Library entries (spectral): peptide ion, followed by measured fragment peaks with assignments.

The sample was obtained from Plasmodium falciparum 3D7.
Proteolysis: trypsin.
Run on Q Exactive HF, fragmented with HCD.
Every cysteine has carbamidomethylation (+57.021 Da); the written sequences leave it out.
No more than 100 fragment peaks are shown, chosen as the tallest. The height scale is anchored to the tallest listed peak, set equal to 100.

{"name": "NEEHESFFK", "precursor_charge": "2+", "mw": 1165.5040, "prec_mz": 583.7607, "mass_to_charge": [923.43,905.42,873.34,855.32,845.35,838.31,794.39,777.32,751.27,741.28,726.27,723.28,708.25,691.24,657.33,648.28,639.22,630.26,622.21,620.28,612.24,604.20,594.22,575.25,566.31,531.73,528.28,517.73,510.20,501.21,483.19,482.20,465.18,453.21,452.25,441.25,406.14,397.70,396.15,383.23,378.14,373.14,365.22,357.22,354.14,346.14,339.16,337.23,336.13,315.17,294.18,276.17,270.14,268.17,267.11,256.13,252.14,249.10,244.17,244.09,242.15,239.12,238.12,235.11,228.14,227.10,227.07,226.12,226.08,220.60,216.10,215.14,202.08,199.07,198.09,197.13,187.14,185.09,185.06,181.06,175.12,171.08,169.13,169.10,157.06,147.11,141.10,136.08,133.04,130.09,129.10,120.08,110.07,102.06,101.07,88.04,87.06,86.10,84.08,84.05], "h": [15,5,7,9,5,4,23,5,6,6,13,5,10,5,20,8,9,6,9,5,9,5,8,5,9,18,22,8,10,6,8,4,8,10,7,9,5,19,10,5,8,6,9,12,5,5,9,9,5,5,35,7,27,16,27,6,18,10,5,26,6,5,5,4,6,6,6,10,15,22,31,11,8,15,4,11,7,6,8,8,5,7,8,32,6,68,11,7,5,57,71,100,47,27,4,14,20,29,56,8], "annotation": ["y7","y7-18","b7","b7-18","a7","","y6","","","","b6","","b6-18","","y5","","","","b5-17","","","","","precursor-17^2","","","y4","y8-18^2","b4","int. HESF","","a4","","y7-18^2","","y3","","y6^2","int. EEH","","int. EEH-18","b3","","","int. HES","","","","int. HES-18","","y2","y2-18","","","int. EH","y4-17^2","","int. EH-18","","b2","","int. EH-28","","int. SF","","","b2-17","","b2-18","","a2","","","","","","","","","","","","","","","y1","","","","y1-17","y1-18","imm F","imm H","imm E","","","a1","","imm K-17","imm E-18"]}
Confidence: very high

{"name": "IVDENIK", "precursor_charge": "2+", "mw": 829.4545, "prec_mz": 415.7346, "mass_to_charge": [717.38,618.31,571.27,543.27,526.25,503.28,485.27,472.20,458.19,444.21,427.18,397.22,374.24,359.17,359.12,357.21,344.15,341.11,331.12,260.20,245.11,245.08,244.09,228.13,220.52,220.49,217.08,215.10,213.16,200.14,185.16,183.11,175.12,158.09,147.11,143.12,136.08,130.09,129.10,127.09,120.08,115.09,110.07,102.06,101.07,88.04,87.06,86.10,84.08,84.04,74.06,72.08,70.07,70.03,69.07,60.04], "h": [7,14,1,1,1,5,1,2,4,2,1,1,4,1,14,1,1,1,2,4,2,7,3,1,8,2,2,2,3,3,25,1,4,1,8,1,3,3,8,1,4,1,4,3,1,2,7,100,8,2,1,22,10,1,4,1], "annotation": ["y6","y5","b5","","","y4","y4-18","int. DENI","int. VDEN","","","","y3","","int. DEN","y3-17","int. VDE","int. DEN-18","","y2","","int. DE","int. EN","int. NI","","","int. DE-28","int. VD","b2","int. NI-28","a2","","","","y1","","","y1-17","y1-18","","","","","imm E","","imm D","imm N","imm L/I","imm K-17","imm E-18","","imm V","","","",""]}
Confidence: very high

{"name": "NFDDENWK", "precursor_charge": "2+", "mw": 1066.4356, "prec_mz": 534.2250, "mass_to_charge": [963.37,953.40,852.35,842.50,806.33,789.30,788.32,785.43,691.30,688.38,674.29,576.28,558.27,517.20,474.15,472.29,470.20,447.23,430.21,393.21,360.10,359.12,343.09,333.19,316.16,315.10,301.13,290.10,288.17,273.13,273.09,267.11,262.15,262.12,255.15,255.08,249.12,245.09,244.09,235.11,234.12,231.06,229.10,226.08,220.49,217.10,216.10,215.14,213.16,213.12,213.09,207.11,201.12,200.07,197.13,189.10,187.14,187.11,185.16,185.09,185.06,183.11,175.12,175.09,173.13,172.07,171.11,169.10,159.09,159.08,158.09,157.10,155.08,147.11,143.12,136.08,133.09,133.06,133.04,130.09,130.06,129.11,129.10,127.09,120.08,116.07,115.09,112.09,110.07,107.05,104.05,102.06,101.07,98.02,88.04,87.06,86.10,84.08,84.04,74.06], "h": [5,3,3,2,22,3,3,4,16,2,3,9,7,4,6,3,2,12,3,3,6,5,10,23,3,3,4,3,3,5,8,2,4,5,3,4,4,8,8,10,58,6,3,3,23,22,3,3,3,3,3,3,5,4,3,4,7,3,3,3,3,3,15,15,8,5,3,2,19,3,3,3,3,22,4,19,3,12,2,14,21,3,27,2,100,3,3,3,8,3,4,10,5,3,38,21,65,26,9,5], "annotation": ["","y7","","","y6","y6-17","y6-18","","y5","","","y4","y4-18","","int. DDEN","","","y3","y3-17","","int. DDE","int. DEN","","y2","y2-17","","","","","","","","","b2","","","","b2-17","","","a2","","","","","","","","","","","","","","","","","","","","","","","","","","","","imm W","","","","","y1","","","","","","y1-17","","","y1-18","","imm F","","","","","","","imm E","","","imm D","a1","","imm K-17","imm E-18",""]}
Confidence: very high

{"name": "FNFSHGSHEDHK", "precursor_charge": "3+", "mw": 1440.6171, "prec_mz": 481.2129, "mass_to_charge": [1033.45,1011.40,946.42,940.49,897.35,887.34,818.32,809.35,791.34,773.33,760.39,752.33,750.29,743.36,742.38,734.32,730.38,665.39,664.37,663.25,646.35,639.27,638.77,635.26,590.77,539.24,528.24,526.19,517.23,510.24,508.72,499.22,490.70,489.24,473.71,464.71,451.24,441.73,440.18,430.27,430.19,421.72,411.23,399.20,382.14,354.16,336.14,331.20,331.13,313.12,288.20,284.17,282.12,279.11,266.16,262.12,254.15,253.13,253.09,248.16,245.09,244.17,236.10,234.12,226.15,225.10,220.79,217.10,209.09,208.07,207.09,202.08,201.12,197.10,195.09,186.12,185.09,183.11,179.09,178.05,175.12,175.09,173.13,166.06,156.08,155.12,155.08,147.11,138.07,138.05,136.08,130.09,129.10,128.11,120.08,110.07,103.05,102.06,101.11,101.07], "h": [1,1,2,6,2,1,1,5,4,1,29,2,3,6,2,1,2,4,5,6,7,2,2,3,2,2,1,4,4,2,1,1,2,3,4,5,3,2,3,4,3,2,2,2,3,2,1,14,5,1,2,10,2,2,7,8,2,2,3,3,6,14,2,7,3,6,10,12,2,2,2,5,12,2,2,2,2,1,1,5,4,3,75,2,6,2,2,13,2,2,5,10,27,4,100,34,4,3,2,7], "annotation": ["y9","","y8","","","","","y7","y7-18","","","y6","","","","y6-18","","","","","","y11-17^2","y11-18^2","","y10^2","","y4","","y9^2","y4-18","","","","","y8^2","y8-18^2","","","","","","","","y3","int. HED","","","","","","","y2","int. SHG","","y2-18","b2","","","","","b2-17","","","a2","","","","","","","","","","","","","","","","","","","","","","","","y1","","","","y1-17","y1-18","","imm F","imm H","","imm E","imm K",""]}
Confidence: very high